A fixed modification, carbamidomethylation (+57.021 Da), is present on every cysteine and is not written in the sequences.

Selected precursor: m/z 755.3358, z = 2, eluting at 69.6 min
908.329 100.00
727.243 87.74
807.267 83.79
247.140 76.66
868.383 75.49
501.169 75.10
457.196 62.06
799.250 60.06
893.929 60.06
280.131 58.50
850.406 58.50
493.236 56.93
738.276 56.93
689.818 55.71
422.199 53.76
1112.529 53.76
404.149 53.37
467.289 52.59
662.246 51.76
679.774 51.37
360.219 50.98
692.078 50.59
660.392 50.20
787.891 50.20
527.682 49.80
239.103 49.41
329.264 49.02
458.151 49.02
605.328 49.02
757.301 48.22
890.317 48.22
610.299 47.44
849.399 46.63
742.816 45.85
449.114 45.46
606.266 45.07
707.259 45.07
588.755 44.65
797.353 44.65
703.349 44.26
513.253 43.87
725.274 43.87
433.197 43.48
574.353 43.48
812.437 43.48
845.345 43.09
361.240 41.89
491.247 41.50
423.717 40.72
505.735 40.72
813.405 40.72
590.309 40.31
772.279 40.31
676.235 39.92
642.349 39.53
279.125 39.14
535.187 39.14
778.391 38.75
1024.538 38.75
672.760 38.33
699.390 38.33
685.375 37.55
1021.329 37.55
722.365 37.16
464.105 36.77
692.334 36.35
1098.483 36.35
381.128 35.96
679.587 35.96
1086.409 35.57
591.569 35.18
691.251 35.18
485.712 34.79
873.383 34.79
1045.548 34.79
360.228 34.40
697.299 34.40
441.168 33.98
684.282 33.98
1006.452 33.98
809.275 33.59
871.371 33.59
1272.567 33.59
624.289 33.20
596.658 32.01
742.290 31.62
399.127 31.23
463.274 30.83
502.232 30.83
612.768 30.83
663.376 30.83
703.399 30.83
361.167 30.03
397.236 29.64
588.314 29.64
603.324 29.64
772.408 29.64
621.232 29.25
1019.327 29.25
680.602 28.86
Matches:
1) VFIIETMGGYCGY	70%
2) anything else	30%
Precursor neutral mass: 1508.657 Da
Fragment annotation:
ion	m/z
y2	239.103
b2	247.140
b3	360.228
y3	399.127
y6	676.235
b6-H2O	685.375
b6	703.399
y7	807.267
y8-H2O	890.317
y8	908.329

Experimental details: Recorded for this sample: organism: Macaca fascicularis; material: sperm. The digestion used trypsin. Mass spectrometer: timsTOF Pro.